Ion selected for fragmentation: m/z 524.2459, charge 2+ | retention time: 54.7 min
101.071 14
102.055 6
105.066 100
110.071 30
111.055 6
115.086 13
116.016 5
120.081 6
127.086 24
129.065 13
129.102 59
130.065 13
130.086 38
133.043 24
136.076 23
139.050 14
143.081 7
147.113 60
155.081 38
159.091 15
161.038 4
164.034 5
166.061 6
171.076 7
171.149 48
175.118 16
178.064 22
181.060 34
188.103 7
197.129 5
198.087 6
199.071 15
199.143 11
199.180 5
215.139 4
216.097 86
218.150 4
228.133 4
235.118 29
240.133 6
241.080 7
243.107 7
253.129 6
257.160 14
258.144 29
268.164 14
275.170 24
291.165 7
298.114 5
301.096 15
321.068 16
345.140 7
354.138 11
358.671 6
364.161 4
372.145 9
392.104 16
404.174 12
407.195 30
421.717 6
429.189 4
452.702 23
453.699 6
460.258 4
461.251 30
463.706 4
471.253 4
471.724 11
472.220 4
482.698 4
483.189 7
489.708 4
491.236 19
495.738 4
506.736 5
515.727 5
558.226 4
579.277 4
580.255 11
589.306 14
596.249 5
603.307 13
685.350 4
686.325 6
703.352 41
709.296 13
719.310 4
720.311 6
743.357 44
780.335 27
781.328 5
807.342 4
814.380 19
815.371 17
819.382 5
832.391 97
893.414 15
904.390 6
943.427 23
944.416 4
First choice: SQENQWQK [99%]
Modified residues: none | Theoretical neutral mass: 1046.4781 Da | Precursor error: -0.8 ppm | Explained intensity: 41% | Backbone bonds with an ion: 6 of 7 | Organism: Homo sapiens | Measured neutral mass: 1046.477 Da
Annotation: Q immonium = 101.071, E immonium = 102.055, y1-H2O = 129.102, y1-NH3 = 130.086, y1 = 147.113, W immonium = 159.091, a2 = 188.103, b2-H2O = 198.087, b2-NH3 = 199.071, b2 = 216.097, y2-H2O = 257.160, y2-NH3 = 258.144, y2 = 275.170, b3 = 345.140, NQW internal = 429.189, y3 = 461.251, y7-H2O²⁺ = 471.724, y7-NH3²⁺ = 472.220, precursor-NH3²⁺ = 515.727, ENQW internal = 558.226, y4 = 589.306, y5-NH3 = 686.325, y5 = 703.352, y6-H2O = 814.380, y6-NH3 = 815.371, y6 = 832.391, y7-NH3 = 943.427

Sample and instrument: The specimen is from Homo sapiens. Sample details: fraction: 01. Digestion of the proteins employed trypsin. How were the ions fragmented? By HCD.